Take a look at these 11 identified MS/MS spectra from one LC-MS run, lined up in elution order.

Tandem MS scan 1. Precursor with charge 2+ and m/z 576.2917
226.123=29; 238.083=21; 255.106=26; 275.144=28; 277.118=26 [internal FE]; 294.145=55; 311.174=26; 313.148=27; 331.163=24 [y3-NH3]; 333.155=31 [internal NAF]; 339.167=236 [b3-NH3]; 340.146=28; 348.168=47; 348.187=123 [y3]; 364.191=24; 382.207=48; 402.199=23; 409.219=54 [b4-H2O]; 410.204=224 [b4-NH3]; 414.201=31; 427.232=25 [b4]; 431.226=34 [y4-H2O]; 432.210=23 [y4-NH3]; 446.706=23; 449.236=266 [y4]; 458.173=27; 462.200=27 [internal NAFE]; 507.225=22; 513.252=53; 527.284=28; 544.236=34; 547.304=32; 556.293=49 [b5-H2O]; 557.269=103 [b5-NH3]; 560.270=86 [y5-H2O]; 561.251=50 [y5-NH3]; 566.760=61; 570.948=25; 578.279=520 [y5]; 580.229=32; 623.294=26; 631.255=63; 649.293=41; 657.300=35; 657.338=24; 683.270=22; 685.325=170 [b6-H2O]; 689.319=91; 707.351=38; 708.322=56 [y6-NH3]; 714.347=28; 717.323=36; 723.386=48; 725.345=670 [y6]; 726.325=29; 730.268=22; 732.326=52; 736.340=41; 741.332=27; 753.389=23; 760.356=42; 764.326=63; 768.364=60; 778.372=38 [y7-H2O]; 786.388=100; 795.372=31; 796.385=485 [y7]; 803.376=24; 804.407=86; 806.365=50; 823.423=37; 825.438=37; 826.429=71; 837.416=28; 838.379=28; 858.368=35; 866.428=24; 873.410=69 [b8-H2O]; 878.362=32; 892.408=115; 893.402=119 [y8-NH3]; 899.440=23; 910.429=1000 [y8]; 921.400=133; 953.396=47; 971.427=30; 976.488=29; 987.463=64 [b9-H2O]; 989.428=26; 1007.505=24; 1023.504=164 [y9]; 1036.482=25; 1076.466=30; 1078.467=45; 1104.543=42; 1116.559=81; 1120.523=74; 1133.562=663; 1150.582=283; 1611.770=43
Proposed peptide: QINAFETSNK
Confidence: almost certain, 99%
Order not shown by the fragments: S8-K10

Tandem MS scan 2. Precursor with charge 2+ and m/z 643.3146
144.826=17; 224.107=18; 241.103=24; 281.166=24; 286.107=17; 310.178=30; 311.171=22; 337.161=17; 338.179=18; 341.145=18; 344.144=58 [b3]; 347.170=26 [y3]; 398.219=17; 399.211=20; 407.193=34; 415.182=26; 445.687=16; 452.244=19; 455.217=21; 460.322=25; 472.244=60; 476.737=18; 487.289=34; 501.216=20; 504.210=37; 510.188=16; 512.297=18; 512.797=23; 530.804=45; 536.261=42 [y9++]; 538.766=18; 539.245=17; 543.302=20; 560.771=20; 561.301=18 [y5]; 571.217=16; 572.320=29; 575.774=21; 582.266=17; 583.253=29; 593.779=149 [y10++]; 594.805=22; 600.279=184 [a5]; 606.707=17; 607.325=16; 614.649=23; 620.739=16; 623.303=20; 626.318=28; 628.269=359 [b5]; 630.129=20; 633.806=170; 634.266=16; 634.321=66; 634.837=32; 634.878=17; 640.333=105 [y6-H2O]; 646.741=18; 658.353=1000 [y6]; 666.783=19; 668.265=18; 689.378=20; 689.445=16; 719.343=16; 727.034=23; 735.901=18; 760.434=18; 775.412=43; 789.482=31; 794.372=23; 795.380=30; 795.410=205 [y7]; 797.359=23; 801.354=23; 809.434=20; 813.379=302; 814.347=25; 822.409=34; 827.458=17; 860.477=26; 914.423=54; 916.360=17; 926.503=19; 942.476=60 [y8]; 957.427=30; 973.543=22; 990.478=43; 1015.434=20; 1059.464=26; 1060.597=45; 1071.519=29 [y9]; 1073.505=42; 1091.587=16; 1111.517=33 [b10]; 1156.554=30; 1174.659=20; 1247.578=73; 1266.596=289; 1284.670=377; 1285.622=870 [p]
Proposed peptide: VDEFHPTIGDR
Confidence: almost certain, 99%
Order not shown by the fragments: T7-I8, G9-D10

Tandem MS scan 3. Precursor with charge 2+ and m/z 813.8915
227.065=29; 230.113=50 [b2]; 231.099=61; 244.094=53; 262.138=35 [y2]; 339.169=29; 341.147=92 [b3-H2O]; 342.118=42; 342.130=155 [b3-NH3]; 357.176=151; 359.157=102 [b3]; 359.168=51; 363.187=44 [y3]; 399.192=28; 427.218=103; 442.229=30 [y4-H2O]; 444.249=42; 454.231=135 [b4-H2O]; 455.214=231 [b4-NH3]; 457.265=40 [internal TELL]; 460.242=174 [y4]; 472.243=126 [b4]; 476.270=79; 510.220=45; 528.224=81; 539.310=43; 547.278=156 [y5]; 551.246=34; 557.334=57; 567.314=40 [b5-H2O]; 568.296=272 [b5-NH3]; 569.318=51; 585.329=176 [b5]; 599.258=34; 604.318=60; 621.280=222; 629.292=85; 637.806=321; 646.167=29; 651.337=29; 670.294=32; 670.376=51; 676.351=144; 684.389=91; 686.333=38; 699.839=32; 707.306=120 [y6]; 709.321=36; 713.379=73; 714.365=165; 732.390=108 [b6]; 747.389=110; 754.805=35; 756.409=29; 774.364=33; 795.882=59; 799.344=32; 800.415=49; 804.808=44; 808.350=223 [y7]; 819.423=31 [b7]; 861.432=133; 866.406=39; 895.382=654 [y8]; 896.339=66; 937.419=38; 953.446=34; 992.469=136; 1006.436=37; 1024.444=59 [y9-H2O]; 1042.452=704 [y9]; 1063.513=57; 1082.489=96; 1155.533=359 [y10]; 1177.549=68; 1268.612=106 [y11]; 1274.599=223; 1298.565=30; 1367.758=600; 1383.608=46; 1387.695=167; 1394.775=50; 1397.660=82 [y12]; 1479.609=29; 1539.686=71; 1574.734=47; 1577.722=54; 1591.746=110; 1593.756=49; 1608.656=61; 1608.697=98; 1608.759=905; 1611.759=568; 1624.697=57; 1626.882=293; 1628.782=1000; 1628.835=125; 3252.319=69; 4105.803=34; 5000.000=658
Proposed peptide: QTELLFSTC[Carbamidomethyl]SPTDK
Confidence: almost certain, 99%
Order not shown by the fragments: Q1-T2, D13-K14

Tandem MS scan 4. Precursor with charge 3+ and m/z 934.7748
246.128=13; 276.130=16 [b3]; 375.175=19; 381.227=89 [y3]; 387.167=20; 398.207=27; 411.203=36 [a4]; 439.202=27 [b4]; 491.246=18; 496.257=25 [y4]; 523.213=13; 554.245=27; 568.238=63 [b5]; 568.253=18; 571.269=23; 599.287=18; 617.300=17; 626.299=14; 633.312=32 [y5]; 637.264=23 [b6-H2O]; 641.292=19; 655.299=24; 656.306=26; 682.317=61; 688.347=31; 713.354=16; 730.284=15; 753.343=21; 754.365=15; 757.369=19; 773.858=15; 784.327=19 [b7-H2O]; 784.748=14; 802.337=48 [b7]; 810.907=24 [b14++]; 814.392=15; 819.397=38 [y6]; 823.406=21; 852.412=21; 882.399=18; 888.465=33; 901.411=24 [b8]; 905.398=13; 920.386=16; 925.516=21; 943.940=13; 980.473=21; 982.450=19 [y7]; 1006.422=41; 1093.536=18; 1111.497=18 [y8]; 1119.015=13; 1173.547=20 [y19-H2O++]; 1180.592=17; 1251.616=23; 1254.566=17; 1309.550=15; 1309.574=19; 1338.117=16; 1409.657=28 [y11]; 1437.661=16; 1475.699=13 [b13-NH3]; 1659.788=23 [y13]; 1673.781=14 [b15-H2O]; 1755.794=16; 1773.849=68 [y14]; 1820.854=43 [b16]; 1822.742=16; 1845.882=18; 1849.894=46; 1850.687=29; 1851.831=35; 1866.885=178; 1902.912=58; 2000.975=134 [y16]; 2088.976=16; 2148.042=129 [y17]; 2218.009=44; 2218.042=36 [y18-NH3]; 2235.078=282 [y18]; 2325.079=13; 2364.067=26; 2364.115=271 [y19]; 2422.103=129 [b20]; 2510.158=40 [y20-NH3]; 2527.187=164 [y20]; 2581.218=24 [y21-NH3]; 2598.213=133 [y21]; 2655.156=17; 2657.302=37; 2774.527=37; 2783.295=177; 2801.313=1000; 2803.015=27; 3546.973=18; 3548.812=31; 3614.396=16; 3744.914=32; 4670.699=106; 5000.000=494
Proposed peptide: FGAYESFVQNHLVQAEYWHDPHK
Confidence: almost certain, 99%
Order not shown by the fragments: F1-G2, H11-L12, V13-Q14, P21-K23
Apparently also in the isolation window: C[Carbamidomethyl]LTEIASIQVAQYEDK, 2+, precursor 934.46. Ions: y4 = 554.245, b5 = 617.300, y6 = 753.343, y7 = 852.412, y8 = 980.473, y10 = 1180.592, y11 = 1251.616

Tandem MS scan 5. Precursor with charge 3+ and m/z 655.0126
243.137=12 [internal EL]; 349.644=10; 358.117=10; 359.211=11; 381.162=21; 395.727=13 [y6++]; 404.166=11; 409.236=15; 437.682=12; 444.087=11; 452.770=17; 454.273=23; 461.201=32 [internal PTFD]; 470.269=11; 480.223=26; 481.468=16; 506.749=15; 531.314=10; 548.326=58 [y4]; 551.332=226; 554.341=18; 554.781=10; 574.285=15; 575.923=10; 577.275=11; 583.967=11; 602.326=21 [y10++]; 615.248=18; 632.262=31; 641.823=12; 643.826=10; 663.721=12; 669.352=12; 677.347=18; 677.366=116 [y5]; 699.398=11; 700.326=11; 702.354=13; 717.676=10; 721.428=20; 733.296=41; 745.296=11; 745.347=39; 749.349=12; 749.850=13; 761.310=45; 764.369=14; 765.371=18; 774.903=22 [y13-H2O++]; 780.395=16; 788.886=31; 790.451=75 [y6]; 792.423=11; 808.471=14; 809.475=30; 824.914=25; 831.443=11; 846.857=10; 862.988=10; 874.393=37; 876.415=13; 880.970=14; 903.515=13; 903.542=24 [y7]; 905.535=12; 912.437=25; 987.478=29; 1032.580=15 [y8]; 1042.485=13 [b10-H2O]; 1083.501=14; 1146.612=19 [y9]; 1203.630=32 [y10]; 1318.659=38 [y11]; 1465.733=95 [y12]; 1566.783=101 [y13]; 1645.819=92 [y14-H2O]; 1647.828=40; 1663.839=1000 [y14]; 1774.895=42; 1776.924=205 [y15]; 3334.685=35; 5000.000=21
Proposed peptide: SVLPTFDGNELLEC[Carbamidomethyl]IKK
Confidence: almost certain, 99%
Order not shown by the fragments: S1-V2, C14-K17

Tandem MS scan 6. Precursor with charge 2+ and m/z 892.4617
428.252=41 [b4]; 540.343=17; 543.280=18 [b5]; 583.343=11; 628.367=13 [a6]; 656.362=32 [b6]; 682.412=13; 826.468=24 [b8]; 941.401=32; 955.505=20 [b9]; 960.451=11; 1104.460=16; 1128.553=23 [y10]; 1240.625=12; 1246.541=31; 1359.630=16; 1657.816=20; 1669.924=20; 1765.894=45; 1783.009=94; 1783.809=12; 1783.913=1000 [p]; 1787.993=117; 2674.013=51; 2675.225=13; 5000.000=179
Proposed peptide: KLADDLGLEFFETSAK
Confidence: highly likely, 90%
Order not shown by the fragments: K1-D4, G7-L8, F10-K16

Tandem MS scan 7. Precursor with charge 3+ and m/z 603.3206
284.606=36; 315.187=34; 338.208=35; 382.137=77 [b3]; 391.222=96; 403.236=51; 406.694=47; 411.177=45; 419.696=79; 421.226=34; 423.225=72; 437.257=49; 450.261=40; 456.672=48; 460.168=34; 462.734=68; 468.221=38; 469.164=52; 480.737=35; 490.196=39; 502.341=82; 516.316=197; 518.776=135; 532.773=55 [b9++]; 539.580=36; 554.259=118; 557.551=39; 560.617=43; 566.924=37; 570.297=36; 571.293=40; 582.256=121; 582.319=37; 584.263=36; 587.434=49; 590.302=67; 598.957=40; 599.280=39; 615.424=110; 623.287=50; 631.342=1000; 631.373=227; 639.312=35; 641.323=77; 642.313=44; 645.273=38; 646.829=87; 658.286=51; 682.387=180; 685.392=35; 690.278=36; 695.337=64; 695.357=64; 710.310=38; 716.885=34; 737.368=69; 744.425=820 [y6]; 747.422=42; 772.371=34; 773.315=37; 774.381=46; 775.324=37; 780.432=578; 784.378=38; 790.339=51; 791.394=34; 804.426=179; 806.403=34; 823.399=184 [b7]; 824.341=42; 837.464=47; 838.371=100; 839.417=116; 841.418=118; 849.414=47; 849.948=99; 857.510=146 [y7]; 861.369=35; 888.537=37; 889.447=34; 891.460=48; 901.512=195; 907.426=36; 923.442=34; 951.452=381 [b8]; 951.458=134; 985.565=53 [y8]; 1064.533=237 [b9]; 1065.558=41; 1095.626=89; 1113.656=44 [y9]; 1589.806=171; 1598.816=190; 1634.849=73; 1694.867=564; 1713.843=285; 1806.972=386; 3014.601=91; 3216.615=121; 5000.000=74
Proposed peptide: EHDAEIKQLNQELLK
Confidence: highly likely, 90%
Order not shown by the fragments: E1-D3, A4-I6, N10-K15

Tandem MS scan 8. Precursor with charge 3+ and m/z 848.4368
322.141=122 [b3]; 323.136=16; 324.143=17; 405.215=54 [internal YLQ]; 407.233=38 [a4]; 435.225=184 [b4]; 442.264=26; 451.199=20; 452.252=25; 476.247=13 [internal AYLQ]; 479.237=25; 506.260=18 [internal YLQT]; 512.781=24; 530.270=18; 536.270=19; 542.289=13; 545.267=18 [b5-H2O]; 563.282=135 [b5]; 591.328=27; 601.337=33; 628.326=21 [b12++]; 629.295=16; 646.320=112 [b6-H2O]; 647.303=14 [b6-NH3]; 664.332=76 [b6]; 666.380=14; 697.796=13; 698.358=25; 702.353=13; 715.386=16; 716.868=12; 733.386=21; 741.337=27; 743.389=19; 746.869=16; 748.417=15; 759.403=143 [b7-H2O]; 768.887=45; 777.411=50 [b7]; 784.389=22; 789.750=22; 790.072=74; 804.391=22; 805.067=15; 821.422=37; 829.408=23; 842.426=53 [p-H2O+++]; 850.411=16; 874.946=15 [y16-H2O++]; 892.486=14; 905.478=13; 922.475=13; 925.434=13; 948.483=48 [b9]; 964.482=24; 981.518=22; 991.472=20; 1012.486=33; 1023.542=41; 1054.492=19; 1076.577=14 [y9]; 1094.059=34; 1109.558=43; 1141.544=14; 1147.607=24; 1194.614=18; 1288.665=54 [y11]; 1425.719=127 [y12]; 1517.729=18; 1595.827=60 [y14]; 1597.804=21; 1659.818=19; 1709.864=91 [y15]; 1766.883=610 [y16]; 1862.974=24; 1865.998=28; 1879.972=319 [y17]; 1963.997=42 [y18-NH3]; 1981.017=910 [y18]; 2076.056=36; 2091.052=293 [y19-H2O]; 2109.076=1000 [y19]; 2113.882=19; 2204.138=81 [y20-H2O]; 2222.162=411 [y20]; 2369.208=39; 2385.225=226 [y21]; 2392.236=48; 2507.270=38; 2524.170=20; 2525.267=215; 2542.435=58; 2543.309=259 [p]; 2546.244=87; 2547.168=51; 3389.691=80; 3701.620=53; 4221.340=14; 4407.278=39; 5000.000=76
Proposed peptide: SAYLQTIGNGLHPDIDIFWTGPK
Confidence: almost certain, 98%
Order not shown by the fragments: S1-A2, G10-L11, P13-D14, I15-K23

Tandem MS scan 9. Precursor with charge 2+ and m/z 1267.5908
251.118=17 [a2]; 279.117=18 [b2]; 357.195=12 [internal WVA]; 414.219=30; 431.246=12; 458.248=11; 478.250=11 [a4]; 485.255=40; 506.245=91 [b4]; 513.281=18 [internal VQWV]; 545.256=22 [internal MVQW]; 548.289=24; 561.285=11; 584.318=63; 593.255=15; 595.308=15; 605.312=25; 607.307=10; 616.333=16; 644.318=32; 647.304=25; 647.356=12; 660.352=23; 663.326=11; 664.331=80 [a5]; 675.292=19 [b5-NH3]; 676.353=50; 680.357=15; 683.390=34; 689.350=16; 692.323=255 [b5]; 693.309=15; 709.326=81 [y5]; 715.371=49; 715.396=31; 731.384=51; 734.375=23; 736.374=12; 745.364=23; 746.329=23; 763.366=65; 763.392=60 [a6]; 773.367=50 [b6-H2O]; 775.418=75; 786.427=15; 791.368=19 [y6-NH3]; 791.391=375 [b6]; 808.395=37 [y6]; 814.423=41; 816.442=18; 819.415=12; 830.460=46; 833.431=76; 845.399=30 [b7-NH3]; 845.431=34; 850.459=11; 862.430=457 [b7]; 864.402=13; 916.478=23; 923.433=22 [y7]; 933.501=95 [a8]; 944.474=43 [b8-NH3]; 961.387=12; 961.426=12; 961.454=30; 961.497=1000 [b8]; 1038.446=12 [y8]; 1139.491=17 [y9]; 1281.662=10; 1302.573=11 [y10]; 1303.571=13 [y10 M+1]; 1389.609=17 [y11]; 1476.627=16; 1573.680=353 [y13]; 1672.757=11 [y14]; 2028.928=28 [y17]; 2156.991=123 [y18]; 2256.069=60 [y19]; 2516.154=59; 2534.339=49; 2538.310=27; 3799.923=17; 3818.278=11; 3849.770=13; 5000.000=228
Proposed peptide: FMVQWVAVP[Oxidation]ASYTDDVDNFWK
Confidence: almost certain, 99%
Order not shown by the fragments: F1-M2, P9-A10, D17-K21

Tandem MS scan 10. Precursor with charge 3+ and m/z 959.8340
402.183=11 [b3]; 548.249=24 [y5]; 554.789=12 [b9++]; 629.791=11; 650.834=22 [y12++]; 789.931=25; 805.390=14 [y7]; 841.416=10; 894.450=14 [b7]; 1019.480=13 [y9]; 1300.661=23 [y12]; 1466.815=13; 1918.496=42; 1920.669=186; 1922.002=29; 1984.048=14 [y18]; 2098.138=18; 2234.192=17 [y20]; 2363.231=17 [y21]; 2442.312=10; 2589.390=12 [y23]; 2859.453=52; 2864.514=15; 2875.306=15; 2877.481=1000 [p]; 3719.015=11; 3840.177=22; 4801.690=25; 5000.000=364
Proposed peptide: C[Carbamidomethyl]QLIEHILTLLDQPLADVEKPGSC[Carbamidomethyl]K
Confidence: highly likely, 90%
Order not shown by the fragments: C1-Q2, H6-I7, L8-T9, L10-Q13, P14-A16, D17-V18, E19-K20, P21-K25

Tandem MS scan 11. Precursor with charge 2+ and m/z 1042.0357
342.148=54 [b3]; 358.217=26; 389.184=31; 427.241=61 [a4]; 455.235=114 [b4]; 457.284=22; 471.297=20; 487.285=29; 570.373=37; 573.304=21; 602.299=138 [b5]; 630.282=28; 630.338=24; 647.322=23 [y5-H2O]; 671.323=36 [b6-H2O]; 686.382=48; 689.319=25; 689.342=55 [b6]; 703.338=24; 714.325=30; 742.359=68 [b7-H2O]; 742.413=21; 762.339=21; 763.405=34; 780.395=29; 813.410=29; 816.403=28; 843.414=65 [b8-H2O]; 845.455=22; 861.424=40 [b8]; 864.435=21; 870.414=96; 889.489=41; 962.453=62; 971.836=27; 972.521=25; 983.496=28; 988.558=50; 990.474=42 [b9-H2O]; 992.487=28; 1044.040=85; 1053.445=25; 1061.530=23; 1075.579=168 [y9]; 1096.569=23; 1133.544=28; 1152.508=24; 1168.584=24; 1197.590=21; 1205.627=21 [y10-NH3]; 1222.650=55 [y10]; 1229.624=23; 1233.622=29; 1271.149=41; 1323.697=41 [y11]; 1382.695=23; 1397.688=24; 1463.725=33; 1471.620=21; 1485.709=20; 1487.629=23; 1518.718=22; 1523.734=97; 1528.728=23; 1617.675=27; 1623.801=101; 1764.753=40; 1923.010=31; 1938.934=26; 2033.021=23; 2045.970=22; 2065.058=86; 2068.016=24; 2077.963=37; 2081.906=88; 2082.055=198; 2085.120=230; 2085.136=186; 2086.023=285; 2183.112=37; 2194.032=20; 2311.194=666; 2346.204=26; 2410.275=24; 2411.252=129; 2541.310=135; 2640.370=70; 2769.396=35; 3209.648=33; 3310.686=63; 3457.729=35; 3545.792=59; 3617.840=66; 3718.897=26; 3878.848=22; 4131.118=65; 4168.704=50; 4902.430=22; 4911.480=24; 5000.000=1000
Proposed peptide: [Gln->pyro-Glu]-QVMLFSATFPLTVDDFIR
Confidence: highly likely, 90%
Order not shown by the fragments: Q1-M3, P10-R18

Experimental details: The sample derives from Adineta vaga. The sample: material: whole animal soluble protein extract. Digestion protease: trypsin. Tandem mass spectra were obtained on timsTOF Pro.